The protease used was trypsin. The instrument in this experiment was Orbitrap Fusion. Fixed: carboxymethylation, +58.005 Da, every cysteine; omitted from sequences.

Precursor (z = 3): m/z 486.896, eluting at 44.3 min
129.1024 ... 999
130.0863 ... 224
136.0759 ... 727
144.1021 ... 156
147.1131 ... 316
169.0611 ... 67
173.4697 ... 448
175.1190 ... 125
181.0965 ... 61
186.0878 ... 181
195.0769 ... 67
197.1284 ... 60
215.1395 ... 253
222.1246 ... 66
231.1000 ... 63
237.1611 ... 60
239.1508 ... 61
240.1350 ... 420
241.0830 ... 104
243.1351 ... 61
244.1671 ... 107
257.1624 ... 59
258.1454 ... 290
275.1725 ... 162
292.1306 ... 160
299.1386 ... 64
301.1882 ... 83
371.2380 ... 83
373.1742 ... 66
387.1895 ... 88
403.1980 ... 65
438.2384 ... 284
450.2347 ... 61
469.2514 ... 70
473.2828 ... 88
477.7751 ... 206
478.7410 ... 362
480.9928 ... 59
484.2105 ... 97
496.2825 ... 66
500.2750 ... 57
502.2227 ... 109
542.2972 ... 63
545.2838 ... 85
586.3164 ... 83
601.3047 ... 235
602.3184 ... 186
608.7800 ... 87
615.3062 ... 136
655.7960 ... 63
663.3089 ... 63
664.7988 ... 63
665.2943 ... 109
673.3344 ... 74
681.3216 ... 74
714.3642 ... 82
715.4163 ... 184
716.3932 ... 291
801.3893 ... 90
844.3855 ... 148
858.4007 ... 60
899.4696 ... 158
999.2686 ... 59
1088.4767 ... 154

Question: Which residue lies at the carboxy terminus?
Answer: Lysine, written K.

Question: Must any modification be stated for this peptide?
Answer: Negative.

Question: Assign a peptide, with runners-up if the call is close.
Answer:
- LEKEDENYYQK, probability 99%

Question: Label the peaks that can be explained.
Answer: 147.1131 -> y1 | 275.1725 -> y2 | 438.2384 -> y3 | 601.3047 -> y4 | 844.3855 -> y6 | 1088.4767 -> y8 | 608.7800 -> y9^2 | 243.1351 -> b2 | 371.2380 -> b3 | 500.2750 -> b4 | 615.3062 -> b5 | 858.4007 -> b7 | 129.1024 -> y1-H2O | 130.0863 -> y1-NH3 | 257.1624 -> y2-H2O | 258.1454 -> y2-NH3 | 664.7988 -> y10-NH3^2 | 502.2227 -> b8-H2O^2 | 215.1395 -> a2 | 373.1742 -> internal KED | 387.1895 -> internal EKE | 136.0759 -> immonium Y

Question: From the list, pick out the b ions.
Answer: b2, b3, b4, b5 and b7.

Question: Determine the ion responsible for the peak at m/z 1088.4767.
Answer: The signal at m/z 1088.4767 is annotated y8: the last 8 residues (EDENYYQK), charge 1+.

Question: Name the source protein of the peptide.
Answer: Nostrin (NOSTRIN, Q8IVI9), residues 180 to 190.